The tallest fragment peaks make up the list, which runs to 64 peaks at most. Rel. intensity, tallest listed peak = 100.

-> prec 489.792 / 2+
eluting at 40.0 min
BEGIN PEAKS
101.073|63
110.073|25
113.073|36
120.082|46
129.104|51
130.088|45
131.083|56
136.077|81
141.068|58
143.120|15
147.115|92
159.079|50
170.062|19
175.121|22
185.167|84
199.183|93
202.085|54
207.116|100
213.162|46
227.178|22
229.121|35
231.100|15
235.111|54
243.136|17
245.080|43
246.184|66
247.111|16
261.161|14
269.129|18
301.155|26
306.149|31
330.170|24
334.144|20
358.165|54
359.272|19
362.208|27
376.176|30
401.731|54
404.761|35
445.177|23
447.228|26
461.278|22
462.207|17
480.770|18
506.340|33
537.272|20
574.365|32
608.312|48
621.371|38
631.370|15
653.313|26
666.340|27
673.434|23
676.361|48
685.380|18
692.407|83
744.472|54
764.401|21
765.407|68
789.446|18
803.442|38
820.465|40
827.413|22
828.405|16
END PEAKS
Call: AYAVIVTGGK
Reliability: very strong
Modifications: none | Chemical formula: C45H75N11O13 | Theoretical neutral mass: 977.5546 Da | Bond coverage: 7 of 9 | Protein: Large ribosomal subunit protein bL21 (rplU, A0AB35FWM7) | Protein positions: 2-11 | Organism: Leuconostoc gelidum | Precursor neutral mass: 977.569 Da
Fragment assignments: 129.104 (y1-H2O) | 130.088 (y1-NH3) | 136.077 (imm Y) | 147.115 (y1) | 207.116 (a2) | 235.111 (b2) | 261.161 (y3) | 306.149 (b3) | 362.208 (y4) | 461.278 (y5) | 574.365 (y6) | 673.434 (y7) | 744.472 (y8)
Probably co-isolated: GTQADFIVK, charge 2, m/z 489.77; its peaks: 159.079 (b2) | 246.184 (y2) | 359.272 (y3) | 506.340 (y4) | 621.371 (y5) | 692.407 (y6) | 820.465 (y7)

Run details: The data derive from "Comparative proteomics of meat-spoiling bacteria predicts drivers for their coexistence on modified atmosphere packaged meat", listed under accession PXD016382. Sample details: material: bacterial cells; medium: meat simulation medium; time: exponential growth phase. Proteins were cut into peptides with trypsin. The instrument in this experiment was Q Exactive HF-X; ions were fragmented by HCD.